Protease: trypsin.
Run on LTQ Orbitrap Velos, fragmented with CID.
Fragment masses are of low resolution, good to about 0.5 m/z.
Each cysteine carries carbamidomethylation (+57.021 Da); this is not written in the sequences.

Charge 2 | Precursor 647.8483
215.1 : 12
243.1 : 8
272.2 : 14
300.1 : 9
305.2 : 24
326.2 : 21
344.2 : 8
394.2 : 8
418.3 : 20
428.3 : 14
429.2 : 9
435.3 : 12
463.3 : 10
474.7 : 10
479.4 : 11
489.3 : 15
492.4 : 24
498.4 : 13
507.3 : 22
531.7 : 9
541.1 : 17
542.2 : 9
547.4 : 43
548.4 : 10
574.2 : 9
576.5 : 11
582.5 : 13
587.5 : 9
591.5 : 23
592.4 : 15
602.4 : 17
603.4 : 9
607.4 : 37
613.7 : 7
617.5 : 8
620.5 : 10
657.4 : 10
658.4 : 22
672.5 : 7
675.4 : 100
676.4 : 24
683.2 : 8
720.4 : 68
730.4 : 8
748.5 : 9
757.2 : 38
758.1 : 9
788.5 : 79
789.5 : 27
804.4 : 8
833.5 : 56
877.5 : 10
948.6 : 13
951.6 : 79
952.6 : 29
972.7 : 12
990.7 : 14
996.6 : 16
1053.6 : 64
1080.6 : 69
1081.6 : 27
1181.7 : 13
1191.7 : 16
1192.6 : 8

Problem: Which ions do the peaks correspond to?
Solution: y3 +GTK 305.2, y4 +L 418.3, y5 +E 547.4, y6 +Q 675.4, y7 +I 788.5, y8 +Y 951.6, y9 +E 1080.6, y9^2 541.1, y10 +T 1181.7, y10^2 591.5, b2 +LT 215.1, b3 +E 344.2, b4 +Y 507.3, b5 +I 620.5, b6 +Q 748.5, b7 +E 877.5, b8 +L 990.7, y6-18 657.4, y6-17 658.4, b3-18 326.2, b4-18 489.3, b5-18 602.4, b6-18 730.4, a4 479.4, y5 isotope 548.4, b5-18 isotope 603.4, y6 isotope 676.4, y7 isotope 789.5, y8 isotope 952.6, y9 isotope 1081.6

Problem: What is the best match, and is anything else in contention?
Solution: LTEYIQELGTK
Confidence: 99%

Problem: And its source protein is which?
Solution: P97 cilium adhesin paralog (mhp271, Q601D1, Mesomycoplasma hyopneumoniae), residues 941 to 951.